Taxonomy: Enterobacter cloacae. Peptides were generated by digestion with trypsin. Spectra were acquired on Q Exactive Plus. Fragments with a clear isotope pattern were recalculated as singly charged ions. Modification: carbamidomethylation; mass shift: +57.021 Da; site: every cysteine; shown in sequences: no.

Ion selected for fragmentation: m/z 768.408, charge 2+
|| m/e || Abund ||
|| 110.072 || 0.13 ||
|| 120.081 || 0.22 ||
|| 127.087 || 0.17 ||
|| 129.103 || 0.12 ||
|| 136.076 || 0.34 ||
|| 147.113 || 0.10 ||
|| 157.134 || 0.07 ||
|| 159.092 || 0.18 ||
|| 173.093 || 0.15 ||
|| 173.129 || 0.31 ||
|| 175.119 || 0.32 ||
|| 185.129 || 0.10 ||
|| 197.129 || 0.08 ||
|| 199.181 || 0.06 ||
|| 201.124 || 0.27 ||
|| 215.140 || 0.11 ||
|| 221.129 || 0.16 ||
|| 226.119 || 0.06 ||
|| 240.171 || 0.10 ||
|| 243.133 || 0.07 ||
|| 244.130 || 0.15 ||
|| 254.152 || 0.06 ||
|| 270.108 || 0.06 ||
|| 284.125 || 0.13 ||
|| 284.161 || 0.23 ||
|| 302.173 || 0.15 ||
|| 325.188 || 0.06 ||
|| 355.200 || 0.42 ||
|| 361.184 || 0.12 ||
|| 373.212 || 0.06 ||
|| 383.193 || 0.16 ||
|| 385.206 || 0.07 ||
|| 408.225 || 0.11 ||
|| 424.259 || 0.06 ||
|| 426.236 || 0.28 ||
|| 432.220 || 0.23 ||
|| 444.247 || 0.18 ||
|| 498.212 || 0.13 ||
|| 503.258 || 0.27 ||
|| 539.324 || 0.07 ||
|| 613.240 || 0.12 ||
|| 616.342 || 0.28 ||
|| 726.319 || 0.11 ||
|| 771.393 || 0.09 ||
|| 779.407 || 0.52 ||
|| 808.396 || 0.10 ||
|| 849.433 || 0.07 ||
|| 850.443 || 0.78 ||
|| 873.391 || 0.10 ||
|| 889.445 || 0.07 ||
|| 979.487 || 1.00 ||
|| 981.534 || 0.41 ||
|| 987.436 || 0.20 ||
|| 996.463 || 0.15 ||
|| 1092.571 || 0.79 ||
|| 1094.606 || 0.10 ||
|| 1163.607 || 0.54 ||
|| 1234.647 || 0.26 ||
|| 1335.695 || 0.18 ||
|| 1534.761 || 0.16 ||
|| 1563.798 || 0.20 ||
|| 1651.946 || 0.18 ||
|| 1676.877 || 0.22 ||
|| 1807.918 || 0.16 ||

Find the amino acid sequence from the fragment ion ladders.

A precursor at m/z 768.408 with charge 2+ means a neutral mass of 1534.801 Da.

Reading the y ions from the C-terminus, with water plus a proton (19.018) as the start:
y1 175.119: +156.101 = R
y ion 361.184: +186.065 = a mass that would fit W, or A + D, or E + G
y ion 432.220: +71.036 = A
y ion 503.258: +71.038 = A
y ion 616.342: +113.084 = L/I
y ion 779.407: +163.065 = Y
y ion 850.443: +71.036 = A
y ion 979.487: +129.044 = E
y ion 1092.571: +113.084 = L/I
y ion 1163.607: +71.036 = A
y ion 1234.647: +71.040 = A
y ion 1335.695: +101.048 = T
Taking the last y ion from MH+ leaves 200.11 = a mass that would fit L/I + S, or T + V

The b ions, taken from the N-terminus, build up from a proton (1.007):
b2 201.124: +200.117 = a mass that would fit L/I + S, or T + V
b3 302.173: +101.049 = T
b4 373.212: +71.039 = A
b5 444.247: +71.035 = A

Putting the steps together: {200.117}TAALEAYLAA{186.065}R. This is not a full sequence. Read L as L or I.

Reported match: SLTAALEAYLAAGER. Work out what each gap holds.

SL weighs 200.116, for the gap of 200.117.
GE weighs 186.064, for the gap of 186.065.
The peptide's calculated mass is 1534.799 Da.

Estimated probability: 0.99
Fragment matches: 979.49 = y(9), 1092.57 = y(10), 850.44 = y(8), 1163.61 = y(11), 779.41 = y(7), 355.20 = b(4)-18, 136.08 = Imm-Y, 175.12 = y(1), 173.13 = a(2), 616.34 = y(6), 426.24 = b(5)-18, 201.12 = b(2), 503.26 = y(5), 1234.65 = y(12), 284.16 = b(3)-18, 432.22 = y(4), 444.25 = b(5), 1335.70 = y(13), 173.09 = TA internal, 244.13 = TAA internal, 302.17 = b(3), 361.18 = y(3), 215.14 = LT internal, 185.13 = AL internal, 197.13 = LT-18 internal, 539.32 = b(6)-18, 157.13 = AL-28 internal, 243.13 = LE internal, 385.21 = AALE internal, 373.21 = b(4), 226.12 = TAA-18 internal